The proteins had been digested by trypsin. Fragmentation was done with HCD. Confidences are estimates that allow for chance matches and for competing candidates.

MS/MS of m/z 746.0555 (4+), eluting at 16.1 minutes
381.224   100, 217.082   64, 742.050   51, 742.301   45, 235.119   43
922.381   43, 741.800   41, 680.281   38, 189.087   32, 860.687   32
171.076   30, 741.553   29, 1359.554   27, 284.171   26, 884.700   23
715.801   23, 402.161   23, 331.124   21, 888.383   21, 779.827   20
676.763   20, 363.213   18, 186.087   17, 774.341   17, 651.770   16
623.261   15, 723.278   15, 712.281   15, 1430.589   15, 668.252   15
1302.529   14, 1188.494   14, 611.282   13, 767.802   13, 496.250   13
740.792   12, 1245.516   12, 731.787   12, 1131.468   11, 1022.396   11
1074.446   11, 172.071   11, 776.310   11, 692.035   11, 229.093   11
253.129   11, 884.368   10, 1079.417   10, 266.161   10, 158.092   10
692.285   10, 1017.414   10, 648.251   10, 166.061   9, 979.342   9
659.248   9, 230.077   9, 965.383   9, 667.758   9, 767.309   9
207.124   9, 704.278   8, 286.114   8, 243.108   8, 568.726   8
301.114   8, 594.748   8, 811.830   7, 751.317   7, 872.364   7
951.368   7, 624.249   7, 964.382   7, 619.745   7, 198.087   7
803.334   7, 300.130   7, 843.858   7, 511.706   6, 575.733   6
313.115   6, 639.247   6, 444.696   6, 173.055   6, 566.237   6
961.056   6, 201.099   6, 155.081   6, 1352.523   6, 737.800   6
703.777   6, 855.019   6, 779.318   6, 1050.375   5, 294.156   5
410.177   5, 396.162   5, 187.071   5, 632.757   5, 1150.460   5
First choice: TDNAGDQHGGGGGGGGGAGAAGGGGGGENYDDPHK (very high)
Precursor mass error: -0.8 ppm; Explained intensity: 82%; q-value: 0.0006; Stretches of unproven order: T1-D2, G5-D6, Q7-G15, G27-E28, H34-K35
Fragment annotation: 381.224 = y(3)+ | 217.082 = b(2)+ | 742.050 = precursor-NH3++++ 13C | 742.301 = precursor-NH3++++ 13C2 | 235.119 = int. PH | 922.381 = y(33)+++ | 741.800 = precursor-NH3++++ | 680.281 = y(14)++ | 189.087 = a(2)+ | 860.687 = y(31)+++ | 741.553 = precursor-H2O++++ | 1359.554 = y(14)+ | 284.171 = y(2)+ | 884.700 = y(32)+++ 13C | 715.801 = y(15)++ | 402.161 = b(4)+ | 331.124 = b(3)+ | 888.383 = y(7)+ | 779.827 = y(17)++ | 676.763 = b(17)++ | 363.213 = y(3)-H2O+ | 186.087 = int. NA | 774.341 = y(6)+ | 651.770 = y(13)++ | 623.261 = y(12)++ | 712.281 = b(18)++ | 1430.589 = y(15)+ | 668.252 = b(17)-NH3++ | 1302.529 = y(13)+ | 1188.494 = y(11)+ | 611.282 = y(5)+ | 767.802 = b(20)-NH3++ | 496.250 = y(4)+ | 740.792 = b(19)++ | 1245.516 = y(12)+ | 731.787 = b(19)-H2O++ | 1131.468 = y(10)+ | 1074.446 = y(9)+ | 172.071 = int. GGG | 776.310 = b(20)++ | 692.035 = y(33)++++ | 229.093 = int. GGGG | 884.368 = y(32)+++ | 266.161 = y(2)-H2O+ | 158.092 = int. NA-CO | 692.285 = y(33)++++ 13C | 648.251 = b(16)++ | 230.077 = int. DN | 667.758 = b(17)-H2O++ | 767.309 = b(20)-H2O++ | 207.124 = int. PH-CO | 243.108 = int. NAG | 301.114 = int. DNA | 594.748 = y(11)++ | 811.830 = b(21)++ | 751.317 = y(16)++ | 872.364 = y(20)++ | 619.745 = b(15)++ | 803.334 = y(29)+++ | 843.858 = y(19)++ | 313.115 = b(3)-H2O+ | 639.247 = b(16)-H2O++ | 444.696 = y(7)++ | 173.055 = int. GD | 566.237 = y(10)++ | 1352.523 = b(17)+ | 187.071 = int. GE